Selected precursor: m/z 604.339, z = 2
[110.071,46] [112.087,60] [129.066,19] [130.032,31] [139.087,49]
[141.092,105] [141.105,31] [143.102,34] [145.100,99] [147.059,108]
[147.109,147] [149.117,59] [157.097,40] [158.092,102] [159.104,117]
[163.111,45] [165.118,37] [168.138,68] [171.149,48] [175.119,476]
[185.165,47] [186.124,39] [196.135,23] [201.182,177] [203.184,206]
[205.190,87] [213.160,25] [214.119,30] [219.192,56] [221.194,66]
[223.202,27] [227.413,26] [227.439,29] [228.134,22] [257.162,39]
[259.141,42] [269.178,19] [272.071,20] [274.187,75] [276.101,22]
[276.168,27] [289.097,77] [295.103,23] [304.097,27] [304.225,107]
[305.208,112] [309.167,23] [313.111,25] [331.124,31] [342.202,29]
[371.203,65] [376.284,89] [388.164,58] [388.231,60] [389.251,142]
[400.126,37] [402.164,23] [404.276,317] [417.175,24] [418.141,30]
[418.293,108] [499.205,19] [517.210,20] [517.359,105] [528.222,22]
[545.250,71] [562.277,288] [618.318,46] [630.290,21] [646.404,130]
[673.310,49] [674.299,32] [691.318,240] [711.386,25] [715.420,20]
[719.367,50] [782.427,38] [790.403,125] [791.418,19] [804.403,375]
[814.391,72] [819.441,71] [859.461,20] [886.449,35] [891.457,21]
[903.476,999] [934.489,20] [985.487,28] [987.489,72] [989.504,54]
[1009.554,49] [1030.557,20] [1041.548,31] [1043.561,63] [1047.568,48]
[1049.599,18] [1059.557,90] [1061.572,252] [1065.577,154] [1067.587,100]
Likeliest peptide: (+304.21)-VIEC(+71.04)NVR [fairly high, 90%]
Modified residues: an iTRAQ 8-plex tag on the N-terminus and propionamide on C4
Elemental formula: C44[13C]7H90N15[15N]O15S
Calculated mass: 1206.6697 Da
Intensity explained: 34%
Cleavages seen: 6 of 6
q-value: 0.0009
Order not shown by the fragments: none
Fragment annotation: 175.119: y(1), 274.187: y(2), 388.231: y(3), 562.277: y(4), 691.318: y(5), 804.403: y(6), 404.276: b(1), 517.359: b(2), 646.404: b(3), 934.489: b(5), 158.092: y(1)-NH3, 257.162: y(2)-NH3, 371.203: y(3)-NH3, 545.250: y(4)-NH3, 673.310: y(5)-H2O, 674.299: y(5)-NH3, 376.284: a(1), 388.164: C(+71.04)NV internal, 400.126: EC(+71.04)N-H2O internal, 418.141: EC(+71.04)N internal, 517.210: EC(+71.04)NV internal, 112.087: immonium R-NH3

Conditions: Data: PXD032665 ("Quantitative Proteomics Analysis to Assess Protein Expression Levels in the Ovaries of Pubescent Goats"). The material is from Capra hircus. Conditions of this sample: strain: Anhui white goat; material: ovary; itraq mix: prepubertal and pubertal ovaries. Digested with trypsin. Source instrument: Q Exactive HF.